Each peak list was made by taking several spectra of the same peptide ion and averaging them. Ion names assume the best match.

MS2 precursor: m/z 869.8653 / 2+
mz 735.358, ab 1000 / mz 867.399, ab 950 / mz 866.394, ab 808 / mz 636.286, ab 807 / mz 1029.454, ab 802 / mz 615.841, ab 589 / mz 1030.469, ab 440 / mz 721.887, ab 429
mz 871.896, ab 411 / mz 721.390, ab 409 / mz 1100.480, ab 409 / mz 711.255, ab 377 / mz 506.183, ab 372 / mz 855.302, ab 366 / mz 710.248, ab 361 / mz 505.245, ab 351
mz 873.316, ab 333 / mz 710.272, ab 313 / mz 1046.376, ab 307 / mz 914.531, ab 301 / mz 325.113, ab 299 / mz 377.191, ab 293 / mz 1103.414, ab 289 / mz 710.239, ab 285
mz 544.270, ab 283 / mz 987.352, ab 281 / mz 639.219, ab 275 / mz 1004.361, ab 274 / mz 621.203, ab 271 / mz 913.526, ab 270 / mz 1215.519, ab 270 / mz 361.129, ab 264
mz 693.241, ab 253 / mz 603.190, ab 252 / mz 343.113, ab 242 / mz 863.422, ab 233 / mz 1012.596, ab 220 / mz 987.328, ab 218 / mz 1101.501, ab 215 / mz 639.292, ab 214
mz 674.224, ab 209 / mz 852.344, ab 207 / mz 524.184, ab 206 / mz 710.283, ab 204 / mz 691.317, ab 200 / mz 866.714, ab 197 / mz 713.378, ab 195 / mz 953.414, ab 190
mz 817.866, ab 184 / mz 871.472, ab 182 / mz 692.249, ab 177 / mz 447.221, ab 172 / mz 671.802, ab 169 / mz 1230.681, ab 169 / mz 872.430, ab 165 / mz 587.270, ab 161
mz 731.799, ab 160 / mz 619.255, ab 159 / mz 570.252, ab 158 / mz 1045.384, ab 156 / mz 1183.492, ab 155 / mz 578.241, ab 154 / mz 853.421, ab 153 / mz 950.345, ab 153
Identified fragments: y6 = 735.36, y7 = 866.39, y5 = 636.29, y8 = 1029.45, y8 13C = 1030.47, y9 = 1100.48, b5-H2O = 506.18, b8-H2O = 855.30, b7 = 710.25, y4 = 505.25, b8 = 873.32, y3 = 377.19, b10 = 1103.41, b6 = 639.22, b9 = 1004.36, b6-H2O = 621.20, y10 = 1215.52, b4 = 361.13, b4-H2O = 343.11, y9 13C = 1101.50, b5 = 524.18, b7-H2O = 692.25, y12-NH3^2+ = 731.80, y5-NH3 = 619.26
Matches:
1) DGSTYDAYMVMQAMR, probability 99%
Modifications: none; Calculated mass: 1737.7161 Da; Intensity explained: 47%; Order not shown by the fragments: D1-T4, A13-R15

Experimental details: The material is from Zea mays. Fragmentation method: CID.